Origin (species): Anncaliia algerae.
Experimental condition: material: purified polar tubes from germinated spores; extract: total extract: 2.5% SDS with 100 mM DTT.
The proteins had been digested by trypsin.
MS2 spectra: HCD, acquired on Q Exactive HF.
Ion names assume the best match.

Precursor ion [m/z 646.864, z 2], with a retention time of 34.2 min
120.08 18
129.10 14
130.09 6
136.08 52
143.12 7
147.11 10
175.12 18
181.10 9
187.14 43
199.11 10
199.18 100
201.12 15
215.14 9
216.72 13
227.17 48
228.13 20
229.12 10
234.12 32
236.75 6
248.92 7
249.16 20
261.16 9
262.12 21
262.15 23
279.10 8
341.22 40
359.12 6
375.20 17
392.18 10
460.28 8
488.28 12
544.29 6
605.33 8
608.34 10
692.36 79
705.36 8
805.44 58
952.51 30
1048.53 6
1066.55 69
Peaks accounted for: Imm-F = 120.08, y1 = 175.12, internal-TI-CO = 187.14, a2 = 199.18, internal-IS = 201.12, internal-TI = 215.14, b2 = 227.17, internal-IN = 228.13, internal-NF-CO = 234.12, internal-NF = 262.12, y2 = 262.15, b3 = 341.22, internal-INF = 375.20, b4 = 488.28, y5 = 605.33, y6 = 692.36, y7 = 805.44, y8 = 952.51, y9-H2O = 1048.53, y9 = 1066.55
Leading candidate: IINFISTIESR
Match confidence: 0.99
Other possibilities: n/a
Matched intensity: 74%
Bonds covered: 7 of 10